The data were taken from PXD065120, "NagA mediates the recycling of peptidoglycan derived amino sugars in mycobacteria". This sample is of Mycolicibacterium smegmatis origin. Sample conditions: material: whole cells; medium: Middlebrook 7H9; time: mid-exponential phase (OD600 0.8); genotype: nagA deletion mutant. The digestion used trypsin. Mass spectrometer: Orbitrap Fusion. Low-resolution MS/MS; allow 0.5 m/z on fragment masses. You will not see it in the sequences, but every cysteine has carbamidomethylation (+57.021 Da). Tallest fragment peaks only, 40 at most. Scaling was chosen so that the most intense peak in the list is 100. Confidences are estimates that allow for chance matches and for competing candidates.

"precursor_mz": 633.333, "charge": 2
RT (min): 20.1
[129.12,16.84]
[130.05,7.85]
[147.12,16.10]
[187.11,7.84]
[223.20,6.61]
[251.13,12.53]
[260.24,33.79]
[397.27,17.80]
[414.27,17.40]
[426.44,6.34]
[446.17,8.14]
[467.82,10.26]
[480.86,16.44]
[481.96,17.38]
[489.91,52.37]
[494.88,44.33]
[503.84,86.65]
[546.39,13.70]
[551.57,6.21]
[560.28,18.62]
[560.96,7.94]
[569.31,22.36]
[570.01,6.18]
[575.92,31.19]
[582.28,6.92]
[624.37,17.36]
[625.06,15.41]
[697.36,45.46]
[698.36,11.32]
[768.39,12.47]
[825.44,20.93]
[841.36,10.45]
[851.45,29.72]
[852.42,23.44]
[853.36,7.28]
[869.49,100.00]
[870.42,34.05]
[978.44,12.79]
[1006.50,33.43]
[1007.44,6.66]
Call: DAARPADATHLK
ID confidence: confident, 99%
Monoisotopic mass: 1264.6524 Da
Intensity explained: 65%
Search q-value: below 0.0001
Protein: Formiminoglutamate deiminase (hutF, A0QRN5)
Protein positions: 35-46
Taxon: Mycolicibacterium smegmatis
Observed mass: 1264.651 Da
Order taken from the database: A3-R4, P5-A6
Peak identities:
[129.12,16.84] (y1-H2O)
[130.05,7.85] (unassigned)
[147.12,16.10] (y1)
[187.11,7.84] (b2)
[223.20,6.61] (unassigned)
[251.13,12.53] (unassigned)
[260.24,33.79] (y2)
[397.27,17.80] (y3)
[414.27,17.40] (b4)
[426.44,6.34] (unassigned)
[446.17,8.14] (unassigned)
[467.82,10.26] (unassigned)
[480.86,16.44] (unassigned)
[481.96,17.38] (unassigned)
[489.91,52.37] (unassigned)
[494.88,44.33] (unassigned)
[503.84,86.65] (b10^2+)
[546.39,13.70] (unassigned)
[551.57,6.21] (unassigned)
[560.28,18.62] (b11^2+)
[560.96,7.94] (unassigned)
[569.31,22.36] (y5)
[570.01,6.18] (unassigned)
[575.92,31.19] (y11^2+)
[582.28,6.92] (b6)
[624.37,17.36] (prec-H2O^2+)
[625.06,15.41] (unassigned)
[697.36,45.46] (b7)
[698.36,11.32] (b7 13C)
[768.39,12.47] (b8)
[825.44,20.93] (unassigned)
[841.36,10.45] (unassigned)
[851.45,29.72] (b9-H2O)
[852.42,23.44] (unassigned)
[853.36,7.28] (unassigned)
[869.49,100.00] (b9)
[870.42,34.05] (b9 13C)
[978.44,12.79] (unassigned)
[1006.50,33.43] (b10)
[1007.44,6.66] (b10 13C)